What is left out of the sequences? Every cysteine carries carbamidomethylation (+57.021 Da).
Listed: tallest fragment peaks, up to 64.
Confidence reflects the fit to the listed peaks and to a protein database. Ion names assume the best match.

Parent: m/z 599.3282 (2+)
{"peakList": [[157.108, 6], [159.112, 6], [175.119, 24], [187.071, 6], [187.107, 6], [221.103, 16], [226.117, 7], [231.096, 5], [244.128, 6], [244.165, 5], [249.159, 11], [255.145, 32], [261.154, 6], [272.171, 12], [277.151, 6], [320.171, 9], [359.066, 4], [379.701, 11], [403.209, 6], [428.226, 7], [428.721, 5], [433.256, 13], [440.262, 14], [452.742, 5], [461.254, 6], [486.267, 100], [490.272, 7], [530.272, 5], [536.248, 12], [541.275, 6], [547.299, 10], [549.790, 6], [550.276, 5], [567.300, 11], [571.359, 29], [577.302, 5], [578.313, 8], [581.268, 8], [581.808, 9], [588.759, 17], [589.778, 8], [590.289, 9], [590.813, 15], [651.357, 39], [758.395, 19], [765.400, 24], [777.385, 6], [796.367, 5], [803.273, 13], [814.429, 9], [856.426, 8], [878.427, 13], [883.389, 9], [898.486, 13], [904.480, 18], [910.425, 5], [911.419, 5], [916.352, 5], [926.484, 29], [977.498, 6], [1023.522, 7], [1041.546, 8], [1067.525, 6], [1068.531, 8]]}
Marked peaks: 175.119 -> y1+; 272.171 -> y2+; 440.262 -> y4+; 651.357 -> y6+; 765.400 -> y7+; 461.254 -> y8++; 277.151 -> b2+; 433.256 -> b3+; 547.299 -> b4+; 758.395 -> b6+; 379.701 -> b6++; 428.226 -> b7++; 926.484 -> b8+; 157.108 -> y1-H2O+; 255.145 -> y2-NH3+; 904.480 -> y8-NH3+; 452.742 -> y8-NH3++; 530.272 -> b4-NH3+; 249.159 -> a2+; 898.486 -> a8+; 590.813 -> precursor-NH3++; 320.171 -> int. YR
Putative peptide: LYRNPNPAPR, probability 0.99
PTMs: none
Calculated monoisotopic mass: 1196.6414 Da
Precursor neutral mass: 1196.642 Da

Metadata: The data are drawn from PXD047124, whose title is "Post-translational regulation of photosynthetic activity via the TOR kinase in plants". The sample is from Nicotiana benthamiana. Experimental condition: material: leaf. The peptides come from proteins digested with trypsin. The instrument in this experiment was Q Exactive; ions were fragmented by HCD.